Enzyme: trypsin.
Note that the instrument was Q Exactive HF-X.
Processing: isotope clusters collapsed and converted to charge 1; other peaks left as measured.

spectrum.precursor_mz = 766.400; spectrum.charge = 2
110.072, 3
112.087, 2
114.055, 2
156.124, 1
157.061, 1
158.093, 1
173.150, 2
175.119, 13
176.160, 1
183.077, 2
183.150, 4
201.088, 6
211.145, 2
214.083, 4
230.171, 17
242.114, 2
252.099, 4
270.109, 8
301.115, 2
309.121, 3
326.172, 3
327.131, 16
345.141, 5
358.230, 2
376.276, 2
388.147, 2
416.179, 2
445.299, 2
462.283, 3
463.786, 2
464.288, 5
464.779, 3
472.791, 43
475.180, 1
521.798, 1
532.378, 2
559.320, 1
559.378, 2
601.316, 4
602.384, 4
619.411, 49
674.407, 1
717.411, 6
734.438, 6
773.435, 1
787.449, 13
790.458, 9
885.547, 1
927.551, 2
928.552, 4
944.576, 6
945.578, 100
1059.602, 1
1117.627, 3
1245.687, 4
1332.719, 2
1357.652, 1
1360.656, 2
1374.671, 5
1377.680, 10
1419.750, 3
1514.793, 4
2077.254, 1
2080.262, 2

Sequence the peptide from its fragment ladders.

The neutral mass calculated from the precursor m/z 766.400 and charge 2+ is 1530.785 Da.

y ions: C-terminus first, starting mass water plus a proton (19.018):
y1 175.119: +156.101 = R
y2 532.378: +357.259 = K(+229.16)
y3 619.411: +87.033 = S
y4 734.438: +115.027 = D
y6 944.576: +210.138 = a mass that would fit L/I + P
y7 1059.602: +115.026 = D
Remaining mass between the last y ion and MH+: 472.19 = an unread stretch

b series, read from the N-terminus, starting from a proton (1.007):
b1 114.055: +113.048 = A with the terminal +42.01
b2 201.088: +87.033 = S
b4 345.141: +144.053 = a mass that would fit G + S
b5 416.179: +71.038 = A

Across the two ladders, b 416.179 to the complement of y 1059.602: 57.02 = G

The steps fix (ac)-AS{144.053}AGD{210.138}DSK(tmt)R, where a mass stands for residues that they leave open.

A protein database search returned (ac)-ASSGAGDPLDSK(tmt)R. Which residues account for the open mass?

- SG: calculated 144.053, observed 144.053
- PL: calculated 210.137, observed 210.138
Its calculated mass is 1530.784 Da, and the precursor gives 1530.785.

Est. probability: 99%
Interpreted peaks: y3 (619.411) | y6(2+) (472.791) | whole tag (230.171) | b4-H2O (327.131) | y1 (175.119) | b3-H2O (270.109) | b2 (201.088) | y4 (734.438) | y6 (944.576) | y4-NH3 (717.411) | b4 (345.141) | y3-NH3 (602.384) | int(PL-CO) (183.150) | int(DPL) (326.172) | b2-H2O (183.077) | int(SK(tmt)) (445.299) | y6-NH3 (927.551) | b5 (416.179) | int(GAGD) (301.115) | b1 (114.055) | R-NH3 immonium (112.087) | y6-H2O(2+) (463.786) | y2 (532.378) | int(PL) (211.145) | y1-NH3 (158.093) | y7 (1059.602)